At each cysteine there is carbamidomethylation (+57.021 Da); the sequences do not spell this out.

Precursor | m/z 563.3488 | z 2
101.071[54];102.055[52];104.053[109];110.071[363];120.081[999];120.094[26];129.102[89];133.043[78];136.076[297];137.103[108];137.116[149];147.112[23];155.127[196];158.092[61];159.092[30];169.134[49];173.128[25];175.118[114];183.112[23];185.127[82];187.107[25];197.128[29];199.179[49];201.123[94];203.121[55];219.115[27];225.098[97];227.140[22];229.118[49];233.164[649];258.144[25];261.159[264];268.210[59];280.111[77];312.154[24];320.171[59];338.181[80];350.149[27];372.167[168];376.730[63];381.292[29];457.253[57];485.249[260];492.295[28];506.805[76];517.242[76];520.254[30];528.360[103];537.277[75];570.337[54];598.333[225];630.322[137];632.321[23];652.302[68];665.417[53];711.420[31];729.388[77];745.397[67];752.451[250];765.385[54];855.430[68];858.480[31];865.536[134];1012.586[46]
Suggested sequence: LFISHFLLK(+8.01)
Confidence in the match: 99%
Modified residues: a heavy SILAC label on K9 | Calculated monoisotopic mass: 1124.6838 Da | Error: -0.6 ppm | Matched intensity: 66% | Bonds covered: 8 of 8
Peak annotations:
y1: 155.127
y2: 268.210
y3: 381.292
y4: 528.360
y5: 665.417
y6: 752.451
y6++: 376.730
y7: 865.536
y8++: 506.805
b2: 261.159
b5: 598.333
b6: 745.397
b7: 858.480
y1-H2O: 137.116
a2: 233.164
a5: 570.337
int. IS-CO: 173.128
int. IS-H2O: 183.112
int. IS: 201.123
int. SH: 225.098
int. ISH-H2O: 320.171
int. ISH: 338.181
int. SHF: 372.167
int. FISH: 485.249
imm. H: 110.071
imm. F: 120.081

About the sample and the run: Organism of origin: Homo sapiens. Experimental condition: strain: HEK293T; material: nuclear extract pull-down; extract: mononucleosome pull-down, in-gel digest; bait: H2AK119ub1 mononucleosome and unmodified H2A mononucleosome mixed. Digest: trypsin. Instrument and fragmentation method: Q Exactive, HCD.